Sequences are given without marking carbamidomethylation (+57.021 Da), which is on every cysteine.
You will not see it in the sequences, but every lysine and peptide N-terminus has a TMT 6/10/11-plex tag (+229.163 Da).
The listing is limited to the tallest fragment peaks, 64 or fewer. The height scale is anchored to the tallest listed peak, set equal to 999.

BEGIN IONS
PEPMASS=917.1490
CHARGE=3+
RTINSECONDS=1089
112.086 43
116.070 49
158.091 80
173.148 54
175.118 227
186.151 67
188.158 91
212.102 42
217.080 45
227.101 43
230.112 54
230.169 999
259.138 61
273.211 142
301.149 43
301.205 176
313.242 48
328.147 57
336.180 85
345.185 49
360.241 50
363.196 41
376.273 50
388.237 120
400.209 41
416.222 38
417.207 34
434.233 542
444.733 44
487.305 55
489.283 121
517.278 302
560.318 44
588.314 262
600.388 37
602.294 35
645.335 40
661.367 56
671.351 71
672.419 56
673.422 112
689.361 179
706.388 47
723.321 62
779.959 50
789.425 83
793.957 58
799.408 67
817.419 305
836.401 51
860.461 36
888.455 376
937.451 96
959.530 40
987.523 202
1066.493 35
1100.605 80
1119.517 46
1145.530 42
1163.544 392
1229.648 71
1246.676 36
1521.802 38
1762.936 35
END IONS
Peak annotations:
m/z 175.118: y1 +R
m/z 363.196: y3 +ST
m/z 434.233: y4 +A
m/z 723.321: y7 +SSD
m/z 836.401: y8 +L
m/z 937.451: y9 +T
m/z 1066.493: y10 +E
m/z 1163.544: y11 +P
m/z 1762.936: y14 +LEK
m/z 301.205: b1 +A
m/z 388.237: b2 +S
m/z 517.278: b3 +E
m/z 588.314: b4 +A
m/z 689.361: b5 +T
m/z 817.419: b6 +Q
m/z 888.455: b7 +A
m/z 987.523: b8 +V
m/z 1100.605: b9 +L
m/z 1229.648: b10 +E
m/z 793.957: b11 2+ +K
m/z 158.091: y1-NH3
m/z 259.138: y2-NH3
m/z 345.185: y3-H2O
m/z 416.222: y4-H2O
m/z 417.207: y4-NH3
m/z 1145.530: y11-H2O
m/z 671.351: b5-H2O
m/z 799.408: b6-H2O
m/z 273.211: a1
m/z 360.241: a2
m/z 489.283: a3
m/z 560.318: a4
m/z 661.367: a5
m/z 789.425: a6
m/z 860.461: a7
m/z 959.530: a8
m/z 212.102: int(TQ-H2O)
m/z 217.080: int(SE)
m/z 227.101: int(PE)
m/z 230.112: int(TQ)
m/z 301.149: int(ATQ)
m/z 328.147: int(PET)
m/z 487.305: int(EK)
m/z 600.388: int(LEK)
m/z 112.086: immonium R-NH3
m/z 230.169: whole tag
Best candidate: ASEATQAVLEKPETLSSDASTR (confidence 99%)
Monoisotopic mass: 2748.4547 Da
Precursor mass error: -10.7 ppm
Matched intensity: 86%
Bonds covered: 18 of 21
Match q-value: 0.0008

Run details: They suggest casein labelled with tandem mass tags (TMT) and measured in four runs, possibly as a method or standard test. Enzymatic digestion was performed using trypsin. Peptides were fragmented with HCD.